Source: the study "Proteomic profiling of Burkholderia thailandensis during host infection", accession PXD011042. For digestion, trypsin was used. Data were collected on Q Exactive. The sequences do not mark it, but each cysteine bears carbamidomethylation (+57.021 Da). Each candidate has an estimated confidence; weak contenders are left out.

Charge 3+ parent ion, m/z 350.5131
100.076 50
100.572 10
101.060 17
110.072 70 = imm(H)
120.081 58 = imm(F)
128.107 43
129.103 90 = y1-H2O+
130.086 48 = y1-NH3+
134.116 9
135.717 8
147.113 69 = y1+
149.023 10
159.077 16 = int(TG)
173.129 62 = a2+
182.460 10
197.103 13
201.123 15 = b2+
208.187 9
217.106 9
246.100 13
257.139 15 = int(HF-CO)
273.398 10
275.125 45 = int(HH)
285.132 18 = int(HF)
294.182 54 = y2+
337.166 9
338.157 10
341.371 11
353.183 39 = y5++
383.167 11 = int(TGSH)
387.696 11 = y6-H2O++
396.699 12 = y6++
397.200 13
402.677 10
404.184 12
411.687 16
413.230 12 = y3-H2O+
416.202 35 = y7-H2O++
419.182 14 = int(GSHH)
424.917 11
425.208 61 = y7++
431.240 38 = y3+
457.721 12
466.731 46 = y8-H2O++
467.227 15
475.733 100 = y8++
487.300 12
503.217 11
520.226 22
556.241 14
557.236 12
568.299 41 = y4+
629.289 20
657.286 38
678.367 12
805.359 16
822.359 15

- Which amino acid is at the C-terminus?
  It is lysine (K).

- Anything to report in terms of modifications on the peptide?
  No modification to report.

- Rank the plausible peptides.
  VTGSHHHFK [99%]

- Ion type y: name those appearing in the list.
  y1, y2, y3, y4, y5, y6, y7 and y8.

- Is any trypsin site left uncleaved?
  There are none.

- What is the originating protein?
  Addiction module toxin, HicA family (BTH_II1999, Q2T3Q6, Burkholderia thailandensis), residues 20 to 28.